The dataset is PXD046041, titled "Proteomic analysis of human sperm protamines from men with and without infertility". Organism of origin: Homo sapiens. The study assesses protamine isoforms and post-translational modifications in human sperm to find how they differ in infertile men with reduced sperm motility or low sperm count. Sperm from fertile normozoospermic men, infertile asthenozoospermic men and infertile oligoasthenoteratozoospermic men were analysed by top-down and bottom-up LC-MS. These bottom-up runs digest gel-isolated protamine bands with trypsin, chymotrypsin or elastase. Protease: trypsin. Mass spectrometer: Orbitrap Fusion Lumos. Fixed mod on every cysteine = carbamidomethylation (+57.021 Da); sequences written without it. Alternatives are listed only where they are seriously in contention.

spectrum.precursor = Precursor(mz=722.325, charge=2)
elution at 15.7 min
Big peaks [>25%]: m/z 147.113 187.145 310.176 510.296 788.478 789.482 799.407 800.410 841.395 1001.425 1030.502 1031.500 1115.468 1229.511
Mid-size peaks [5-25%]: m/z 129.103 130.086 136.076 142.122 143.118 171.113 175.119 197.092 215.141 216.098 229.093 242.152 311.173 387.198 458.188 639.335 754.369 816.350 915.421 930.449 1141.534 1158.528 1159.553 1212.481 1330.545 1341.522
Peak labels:
- y7+, 841.395
- y8+, 1001.425
- y10+, 1229.511
- a2+, 187.145
- y2+, 310.176
- y9+, 1115.468
- y1+, 147.113
- y4+, 510.296
- y6+, 754.369
- y5+, 639.335
- b2+, 215.141
- Y immonium, 136.076
- y1-H2O+, 129.103
- y10-NH3+, 1212.481
- TN internal, 216.098
- y1-NH3+, 130.086
- b3-H2O+, 311.173
- NN internal, 229.093
Best candidate: LTNNCSDESLYK (99%)
Organism: Homo sapiens